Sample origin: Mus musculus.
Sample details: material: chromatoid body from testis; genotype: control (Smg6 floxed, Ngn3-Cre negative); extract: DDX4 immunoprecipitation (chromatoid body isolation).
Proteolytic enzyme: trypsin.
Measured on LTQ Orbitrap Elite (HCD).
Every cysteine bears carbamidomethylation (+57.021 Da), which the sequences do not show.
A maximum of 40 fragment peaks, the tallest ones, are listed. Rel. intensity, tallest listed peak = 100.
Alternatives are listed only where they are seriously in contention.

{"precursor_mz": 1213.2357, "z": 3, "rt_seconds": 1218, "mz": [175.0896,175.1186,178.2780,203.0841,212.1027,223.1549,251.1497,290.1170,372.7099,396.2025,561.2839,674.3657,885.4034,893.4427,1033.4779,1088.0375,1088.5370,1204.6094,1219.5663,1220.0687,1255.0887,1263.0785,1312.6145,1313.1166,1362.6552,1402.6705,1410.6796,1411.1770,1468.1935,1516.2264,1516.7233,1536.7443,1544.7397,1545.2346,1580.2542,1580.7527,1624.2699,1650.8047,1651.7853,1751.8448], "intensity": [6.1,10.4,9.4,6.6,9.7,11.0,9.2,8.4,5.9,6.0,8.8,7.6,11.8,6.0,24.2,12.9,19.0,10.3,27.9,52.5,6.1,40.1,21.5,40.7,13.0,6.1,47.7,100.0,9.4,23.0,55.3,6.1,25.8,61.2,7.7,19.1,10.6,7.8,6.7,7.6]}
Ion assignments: 175.0896 is a2; 175.1186 is y1; 203.0841 is b2; 290.1170 is b3; 372.7099 is y6^2+; 885.4034 is y16^2+; 1033.4779 is y19^2+; 1219.5663 is y22^2+; 1220.0687 is y22^2+ isotope; 1263.0785 is y23^2+; 1312.6145 is y24^2+; 1313.1166 is y24^2+ isotope; 1410.6796 is y26^2+; 1411.1770 is y26^2+ isotope; 1468.1935 is y27^2+; 1516.7233 is y28^2+; 1545.2346 is y29^2+; 1580.7527 is y30^2+; 1624.2699 is y31^2+; 1651.7853 is b17-18
Rank 1: MASTSAGPN[Deamidated]PVVSPFQPAQGPSGYCMTATPTQSRR
Assignment confidence: 80%